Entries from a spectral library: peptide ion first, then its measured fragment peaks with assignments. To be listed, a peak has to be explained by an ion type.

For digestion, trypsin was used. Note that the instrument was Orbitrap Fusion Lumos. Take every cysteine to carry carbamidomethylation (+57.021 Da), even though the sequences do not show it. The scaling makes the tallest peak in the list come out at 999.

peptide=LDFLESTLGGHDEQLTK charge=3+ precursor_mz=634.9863
187.144 68 internal TL-28
201.123 211 a(2)
215.139 108 internal TL
228.134 51 internal LGG
229.118 245 b(2)
233.165 212 internal FL-28
235.108 84 internal DF-28
243.133 124 internal LE
248.160 147 y(2)
261.159 127 internal FL
263.103 147 internal DF
361.245 75 y(3)
376.187 171 b(3)
390.202 46 internal FLE
435.720 46 y(7)(2+)
489.304 43 y(4)
505.233 82 internal DFLE
618.337 99 y(5)
698.838 92 y(13)-18(2+)
733.373 186 y(6)
837.917 48 y(15)(2+)
870.431 144 y(7)
927.447 220 y(8)
984.470 999 y(9)
1097.563 369 y(10)
1198.594 256 y(11)
1267.608 177 b(12)-18
1397.672 47 y(13)-17
1414.683 409 y(13)
1527.754 198 y(14)
Confidence: very high